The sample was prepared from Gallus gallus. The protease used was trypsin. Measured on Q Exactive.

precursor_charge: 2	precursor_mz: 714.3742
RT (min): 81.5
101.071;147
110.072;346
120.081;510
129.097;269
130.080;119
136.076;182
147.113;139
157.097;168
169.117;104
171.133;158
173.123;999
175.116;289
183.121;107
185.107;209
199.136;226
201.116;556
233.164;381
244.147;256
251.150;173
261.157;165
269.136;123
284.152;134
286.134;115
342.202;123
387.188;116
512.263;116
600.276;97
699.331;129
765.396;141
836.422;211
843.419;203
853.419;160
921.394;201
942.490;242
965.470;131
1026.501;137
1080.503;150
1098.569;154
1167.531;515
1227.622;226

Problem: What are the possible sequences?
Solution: TVEGVVMTVHMPK (99%)

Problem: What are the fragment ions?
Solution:
* 110.072 = imm H
* 147.113 = y1
* 387.188 = b4
* 512.263 = y4
* 843.419 = y7
* 942.490 = y8
* 1098.569 = y10
* 1227.622 = y11

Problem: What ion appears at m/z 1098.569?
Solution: mz=1098.569; ion=y10; description=the last 10 residues (GVVMTVHMPK), charge 1+

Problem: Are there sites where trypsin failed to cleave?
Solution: Zero missed sites.